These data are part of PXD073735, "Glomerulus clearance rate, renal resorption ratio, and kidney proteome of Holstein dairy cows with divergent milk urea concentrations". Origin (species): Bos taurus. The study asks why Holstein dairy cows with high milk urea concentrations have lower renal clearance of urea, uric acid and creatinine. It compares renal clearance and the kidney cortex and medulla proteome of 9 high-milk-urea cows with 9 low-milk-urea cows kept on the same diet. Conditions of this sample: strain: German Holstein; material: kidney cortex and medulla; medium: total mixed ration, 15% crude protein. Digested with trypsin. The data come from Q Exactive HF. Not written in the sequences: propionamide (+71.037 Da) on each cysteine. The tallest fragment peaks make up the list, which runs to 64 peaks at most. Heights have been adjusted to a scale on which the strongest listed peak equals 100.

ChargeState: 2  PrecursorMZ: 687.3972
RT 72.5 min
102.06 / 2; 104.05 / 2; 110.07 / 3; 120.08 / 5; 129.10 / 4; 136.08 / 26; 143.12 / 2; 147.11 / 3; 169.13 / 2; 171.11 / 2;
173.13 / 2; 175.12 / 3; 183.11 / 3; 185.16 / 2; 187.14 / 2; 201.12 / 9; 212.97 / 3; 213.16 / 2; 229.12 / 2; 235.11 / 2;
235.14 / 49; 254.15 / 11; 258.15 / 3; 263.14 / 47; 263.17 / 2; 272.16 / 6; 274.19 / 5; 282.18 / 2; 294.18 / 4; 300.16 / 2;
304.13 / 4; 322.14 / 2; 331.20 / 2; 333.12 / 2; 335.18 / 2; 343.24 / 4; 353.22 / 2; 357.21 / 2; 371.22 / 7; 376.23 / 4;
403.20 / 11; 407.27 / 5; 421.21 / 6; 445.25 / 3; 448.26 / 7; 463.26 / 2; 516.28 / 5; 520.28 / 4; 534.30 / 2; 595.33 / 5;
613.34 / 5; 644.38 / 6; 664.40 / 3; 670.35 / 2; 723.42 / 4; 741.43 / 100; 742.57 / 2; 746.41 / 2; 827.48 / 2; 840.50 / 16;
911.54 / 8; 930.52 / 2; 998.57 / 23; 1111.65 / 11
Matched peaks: 147.11 is y(1) +K; 335.18 is y(3) +GM; 448.26 is y(4) +L; 644.38 is y(6) +PV; 741.43 is y(7) +P; 371.22 is y(7) 2+; 840.50 is y(8) +V; 911.54 is y(9) +A; 998.57 is y(10) +S; 1111.65 is y(11) +I; 263.14 is b(2) +YV; 376.23 is b(3) +I; 463.26 is b(4) +S; 534.30 is b(5) +A; 129.10 is y(1)-H2O; 445.25 is b(4)-H2O; 516.28 is b(5)-H2O; 235.14 is a(2); 143.12 is internal AV-CO; 171.11 is internal AV; 173.13 is internal IS-CO; 183.11 is internal IS-H2O; 185.16 is internal VI-CO; 201.12 is internal IS; 213.16 is internal VI; 254.15 is internal ISA-H2O; 258.15 is internal SAV; 272.16 is internal ISA; 294.18 is internal VPP; 407.27 is internal PPVL; 595.33 is internal PPVLGM; 104.05 is imm M; 136.08 is imm Y
Peptide matches:
  YVISAVPPVLGMK, probability 99%
Molecular formula: C65H108N14O16S | Precursor mass error: +0.7 ppm | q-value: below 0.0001 | Protein: Amine oxidase [flavin-containing] B (MAOB, P56560) | Residues: 259-271 | Species: Bos taurus | Measured neutral mass: 1372.780 Da | Order not fixed by the main ion series: Y1-V2, P8-V9, G11-M12